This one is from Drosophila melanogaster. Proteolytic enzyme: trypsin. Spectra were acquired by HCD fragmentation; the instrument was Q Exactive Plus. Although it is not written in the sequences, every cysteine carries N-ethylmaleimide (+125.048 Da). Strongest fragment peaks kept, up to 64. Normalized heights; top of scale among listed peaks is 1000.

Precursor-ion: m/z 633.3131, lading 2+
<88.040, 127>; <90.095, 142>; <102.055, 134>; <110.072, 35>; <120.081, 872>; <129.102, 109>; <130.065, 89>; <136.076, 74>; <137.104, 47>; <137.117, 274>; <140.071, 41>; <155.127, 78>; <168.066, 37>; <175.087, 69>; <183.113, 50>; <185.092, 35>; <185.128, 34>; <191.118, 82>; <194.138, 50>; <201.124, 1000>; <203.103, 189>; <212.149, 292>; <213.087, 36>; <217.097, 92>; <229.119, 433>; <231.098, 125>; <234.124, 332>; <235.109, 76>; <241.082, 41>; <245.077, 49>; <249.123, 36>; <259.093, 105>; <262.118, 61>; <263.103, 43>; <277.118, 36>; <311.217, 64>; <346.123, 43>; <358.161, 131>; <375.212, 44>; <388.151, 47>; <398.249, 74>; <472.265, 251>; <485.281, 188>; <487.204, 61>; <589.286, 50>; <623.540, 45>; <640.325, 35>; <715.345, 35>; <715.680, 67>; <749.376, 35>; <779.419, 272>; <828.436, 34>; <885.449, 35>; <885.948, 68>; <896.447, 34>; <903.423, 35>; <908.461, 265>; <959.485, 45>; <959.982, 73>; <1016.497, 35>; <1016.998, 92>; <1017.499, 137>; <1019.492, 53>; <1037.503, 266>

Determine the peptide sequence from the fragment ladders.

The precursor is at m/z 633.3131, its charge is 2+, and its neutral mass is 1264.612 Da.

y-ion ladder, read starting at the C-terminus, from H2O plus a proton (19.018):
y1 155.127: +136.109 = K(+8.01)
y2 212.149: +57.022 = G
y3 311.217: +99.068 = V
y4 398.249: +87.032 = S
y5 485.281: +87.032 = S
y7 779.419: +294.138 = a gap consistent with F + F
y8 908.461: +129.042 = E
y9 1037.503: +129.042 = E
The last y ion falls 228.12 short of MH+, which corresponds to a gap (could be D + L/I, or E + V, in either order)

b series read N-terminus first; origin at a proton (1.007):
b2 229.119: +228.112 = a gap (could be D + L/I, or E + V, or M + P, in either order)
b3 358.161: +129.042 = E
b4 487.204: +129.043 = E

From these steps alone: <gap 228.112>EE<gap 294.138>SSVGK[Label:13C(6)15N(2)].

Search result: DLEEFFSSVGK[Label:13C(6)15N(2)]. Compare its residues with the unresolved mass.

228.112 = DL (calculated 228.111)
294.138 = FF (calculated 294.137)
The whole peptide comes to 1264.607 Da, against 1264.612 measured.

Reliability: 0.99
Peak identities: [(88.040, "a1"), (102.055, "imm. E"), (120.081, "imm. F"), (137.117, "y1-H2O"), (155.127, "y1"), (194.138, "y2-H2O"), (201.124, "a2"), (212.149, "y2"), (217.097, "internal FS-H2O"), (229.119, "b2"), (231.098, "internal EE-CO"), (235.109, "internal FS"), (241.082, "internal EE-H2O"), (249.123, "internal EF-CO"), (259.093, "internal EE"), (277.118, "internal EF"), (311.217, "y3"), (358.161, "b3"), (398.249, "y4"), (485.281, "y5"), (487.204, "b4"), (779.419, "y7"), (908.461, "y8"), (1019.492, "y9-H2O"), (1037.503, "y9")]